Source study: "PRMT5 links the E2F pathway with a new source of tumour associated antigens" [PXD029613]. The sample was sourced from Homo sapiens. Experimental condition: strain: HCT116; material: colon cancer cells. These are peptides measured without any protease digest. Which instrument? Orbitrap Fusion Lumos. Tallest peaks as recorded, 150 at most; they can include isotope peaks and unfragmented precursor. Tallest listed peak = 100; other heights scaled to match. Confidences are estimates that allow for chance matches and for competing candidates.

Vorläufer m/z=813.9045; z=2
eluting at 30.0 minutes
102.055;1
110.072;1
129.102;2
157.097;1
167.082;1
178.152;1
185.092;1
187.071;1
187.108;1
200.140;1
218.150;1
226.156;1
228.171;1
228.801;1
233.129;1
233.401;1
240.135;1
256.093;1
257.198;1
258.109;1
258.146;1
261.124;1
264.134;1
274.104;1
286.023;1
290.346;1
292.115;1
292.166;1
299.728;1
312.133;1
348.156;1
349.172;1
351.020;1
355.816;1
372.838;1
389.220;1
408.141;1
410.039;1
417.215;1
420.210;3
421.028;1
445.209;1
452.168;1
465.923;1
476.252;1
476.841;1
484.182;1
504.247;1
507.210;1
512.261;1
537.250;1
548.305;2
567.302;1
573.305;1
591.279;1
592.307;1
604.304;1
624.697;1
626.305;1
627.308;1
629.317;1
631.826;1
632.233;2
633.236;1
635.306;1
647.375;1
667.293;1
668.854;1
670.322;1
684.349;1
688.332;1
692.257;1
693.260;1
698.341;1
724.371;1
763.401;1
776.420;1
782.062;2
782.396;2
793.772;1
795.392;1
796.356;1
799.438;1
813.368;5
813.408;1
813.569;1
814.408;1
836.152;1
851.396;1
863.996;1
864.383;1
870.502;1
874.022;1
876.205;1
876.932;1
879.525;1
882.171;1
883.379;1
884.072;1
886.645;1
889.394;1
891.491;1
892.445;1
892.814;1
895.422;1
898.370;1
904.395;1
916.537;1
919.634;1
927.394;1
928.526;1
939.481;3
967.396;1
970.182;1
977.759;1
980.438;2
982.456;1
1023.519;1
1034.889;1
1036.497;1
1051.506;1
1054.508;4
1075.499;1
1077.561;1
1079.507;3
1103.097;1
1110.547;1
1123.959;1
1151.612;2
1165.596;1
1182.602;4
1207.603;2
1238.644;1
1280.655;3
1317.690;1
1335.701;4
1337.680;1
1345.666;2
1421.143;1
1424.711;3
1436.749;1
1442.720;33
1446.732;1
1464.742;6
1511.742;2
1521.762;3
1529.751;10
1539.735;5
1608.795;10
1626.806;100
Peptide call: PSPYKDYEVKKEGS, 0.99
Chemical formula: C73H111N17O25
Explained intensity: 79%
Precursor neutral mass: 1625.794 Da
Peaks accounted for: 292.115 y3, 420.210 y4, 548.305 y5, 647.375 y6, 776.420 y7, 939.481 y8, 1054.508 y9, 1182.602 y10, 1345.666 y11, 1442.720 y12, 1529.751 y13, 185.092 b2, 445.209 b4, 573.305 b5, 688.332 b6, 851.396 b7, 980.438 b8, 1079.507 b9, 1207.603 b10, 604.304 b10²⁺, 1335.701 b11, 1464.742 b12, 1521.762 b13, 274.104 y3-H2O, 1036.497 y9-H2O, 1424.711 y12-H2O, 1511.742 y13-H2O, 167.082 b2-H2O, 264.134 b3-H2O, 670.322 b6-H2O, 1317.690 b11-H2O, 1446.732 b12-H2O, 157.097 a2, 417.215 a4, 1051.506 a9, 1436.749 a12, 1626.806 precursor, 187.071 int EG, 228.171 int VK, 233.129 int PY-CO, 240.135 int KE-H2O, 257.198 int KK, 258.146 int KE, 261.124 int PY, 292.166 int YK, 348.156 int SPY, 389.220 int PYK, 408.141 int DYE, 476.252 int SPYK, 504.247 int PYKD, 507.210 int DYEV, 796.356 int PYKDYE, 102.055 immonium E